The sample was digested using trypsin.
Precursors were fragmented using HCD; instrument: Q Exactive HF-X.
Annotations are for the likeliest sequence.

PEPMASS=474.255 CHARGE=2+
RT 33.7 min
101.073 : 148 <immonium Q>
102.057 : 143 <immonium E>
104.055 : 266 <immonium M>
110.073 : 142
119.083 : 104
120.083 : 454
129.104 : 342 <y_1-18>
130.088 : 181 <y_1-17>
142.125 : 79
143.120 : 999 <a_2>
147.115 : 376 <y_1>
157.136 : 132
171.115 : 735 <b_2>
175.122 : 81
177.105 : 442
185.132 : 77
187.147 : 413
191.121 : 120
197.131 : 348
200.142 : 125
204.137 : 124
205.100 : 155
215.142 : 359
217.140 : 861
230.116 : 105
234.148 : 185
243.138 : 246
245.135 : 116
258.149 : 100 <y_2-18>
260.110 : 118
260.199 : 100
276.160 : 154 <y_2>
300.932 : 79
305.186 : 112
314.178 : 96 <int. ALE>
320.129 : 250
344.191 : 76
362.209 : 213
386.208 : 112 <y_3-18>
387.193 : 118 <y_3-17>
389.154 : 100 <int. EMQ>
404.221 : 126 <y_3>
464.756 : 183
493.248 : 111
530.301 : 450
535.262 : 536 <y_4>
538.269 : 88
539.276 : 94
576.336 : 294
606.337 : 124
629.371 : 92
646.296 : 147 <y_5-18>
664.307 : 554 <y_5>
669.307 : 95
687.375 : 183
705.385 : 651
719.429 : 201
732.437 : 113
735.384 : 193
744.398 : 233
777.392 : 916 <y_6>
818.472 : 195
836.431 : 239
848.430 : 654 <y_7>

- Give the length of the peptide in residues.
  Peptide length = 8 residues.

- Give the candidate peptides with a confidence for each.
  VALEMQEK
Match confidence: confident
Other candidates: n/a